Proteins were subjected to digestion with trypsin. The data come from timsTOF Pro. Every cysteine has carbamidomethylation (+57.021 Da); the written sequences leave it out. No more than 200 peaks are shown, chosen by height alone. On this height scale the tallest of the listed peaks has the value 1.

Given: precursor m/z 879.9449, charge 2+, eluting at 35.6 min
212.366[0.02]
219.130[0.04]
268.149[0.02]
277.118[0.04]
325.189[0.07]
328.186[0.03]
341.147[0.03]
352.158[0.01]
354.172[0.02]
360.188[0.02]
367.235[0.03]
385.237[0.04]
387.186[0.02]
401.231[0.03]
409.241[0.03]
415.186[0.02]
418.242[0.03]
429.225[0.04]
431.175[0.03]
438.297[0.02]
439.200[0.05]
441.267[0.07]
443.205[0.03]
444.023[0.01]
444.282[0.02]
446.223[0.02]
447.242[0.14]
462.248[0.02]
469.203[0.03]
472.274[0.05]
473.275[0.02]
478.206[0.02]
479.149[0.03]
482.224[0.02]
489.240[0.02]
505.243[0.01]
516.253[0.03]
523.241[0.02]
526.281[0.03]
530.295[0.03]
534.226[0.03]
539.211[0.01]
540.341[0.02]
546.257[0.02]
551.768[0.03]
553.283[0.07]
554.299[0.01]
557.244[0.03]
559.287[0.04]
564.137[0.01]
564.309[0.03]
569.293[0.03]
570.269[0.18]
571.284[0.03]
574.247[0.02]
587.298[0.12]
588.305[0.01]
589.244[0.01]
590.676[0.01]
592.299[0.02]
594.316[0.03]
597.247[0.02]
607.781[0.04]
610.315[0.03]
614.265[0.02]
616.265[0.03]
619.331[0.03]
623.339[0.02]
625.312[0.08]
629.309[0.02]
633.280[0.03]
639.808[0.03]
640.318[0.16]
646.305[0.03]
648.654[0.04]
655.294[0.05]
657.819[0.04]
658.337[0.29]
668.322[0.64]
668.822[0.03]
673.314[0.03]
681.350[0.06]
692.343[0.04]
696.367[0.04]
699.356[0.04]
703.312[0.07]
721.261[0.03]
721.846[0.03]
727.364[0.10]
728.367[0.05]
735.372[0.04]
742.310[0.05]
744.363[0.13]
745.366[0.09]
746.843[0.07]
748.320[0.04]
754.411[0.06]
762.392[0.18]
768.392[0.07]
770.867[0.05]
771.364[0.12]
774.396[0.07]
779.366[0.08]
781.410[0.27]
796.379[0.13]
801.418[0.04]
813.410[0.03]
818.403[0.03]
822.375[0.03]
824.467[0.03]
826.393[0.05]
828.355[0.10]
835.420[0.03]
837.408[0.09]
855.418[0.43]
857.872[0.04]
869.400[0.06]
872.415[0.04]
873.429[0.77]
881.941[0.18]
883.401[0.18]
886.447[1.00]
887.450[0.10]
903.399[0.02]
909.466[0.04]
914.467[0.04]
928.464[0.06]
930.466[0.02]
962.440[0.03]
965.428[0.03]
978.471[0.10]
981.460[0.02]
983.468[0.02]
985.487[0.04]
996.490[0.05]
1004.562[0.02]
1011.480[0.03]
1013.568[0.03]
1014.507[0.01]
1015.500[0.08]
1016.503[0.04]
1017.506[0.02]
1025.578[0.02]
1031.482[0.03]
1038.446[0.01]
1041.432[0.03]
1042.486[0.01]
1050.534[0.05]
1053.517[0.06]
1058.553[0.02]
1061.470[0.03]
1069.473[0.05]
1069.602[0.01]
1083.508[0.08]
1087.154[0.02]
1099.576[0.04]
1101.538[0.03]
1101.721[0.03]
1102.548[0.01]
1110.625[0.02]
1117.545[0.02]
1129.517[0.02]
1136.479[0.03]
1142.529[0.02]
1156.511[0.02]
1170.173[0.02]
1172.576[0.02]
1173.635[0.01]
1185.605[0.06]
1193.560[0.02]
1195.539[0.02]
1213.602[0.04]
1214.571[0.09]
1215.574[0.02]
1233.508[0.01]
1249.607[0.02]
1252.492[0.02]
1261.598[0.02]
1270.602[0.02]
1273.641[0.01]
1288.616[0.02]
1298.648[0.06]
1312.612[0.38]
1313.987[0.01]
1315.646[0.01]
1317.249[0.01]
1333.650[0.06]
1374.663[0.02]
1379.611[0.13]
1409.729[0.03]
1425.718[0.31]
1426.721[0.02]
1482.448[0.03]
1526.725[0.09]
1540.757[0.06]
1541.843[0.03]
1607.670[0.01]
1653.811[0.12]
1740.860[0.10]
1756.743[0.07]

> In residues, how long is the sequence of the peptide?
Length: 17 residues.

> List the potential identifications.
AVTLSDASQPDQVIDLS
Est. probability: 0.99

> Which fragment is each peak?
mz,ion
219.130,y2
447.242,y4
886.447,y8
1014.507,y9
1101.538,y10
1172.576,y11
385.237,b4
472.274,b5
587.298,b6
658.337,b7
873.429,b9
1312.612,b13
1425.718,b14
1540.757,b15
1653.811,b16
429.225,y4-H2O
996.490,y9-H2O
1083.508,y10-H2O
367.235,b4-H2O
569.293,b6-H2O
640.318,b7-H2O
727.364,b8-H2O
855.418,b9-H2O
1195.539,b12-H2O
444.282,a5
328.186,int. VID
387.186,int. LSDA
441.267,int. VIDL
469.203,int. QPDQ
668.322,int. PDQVID
473.275,b5 iso1
588.305,b6 iso1
728.367,b8-H2O iso1
887.450,y8 iso1
1102.548,y10 iso1
1426.721,b14 iso1

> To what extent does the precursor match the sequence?
The calculated value is m/z 879.9414, and the resulting error is +3.9 ppm.

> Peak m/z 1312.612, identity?
Peak m/z 1312.612 -> b13: the first 13 residues (AVTLSDASQPDQV), charge 1+.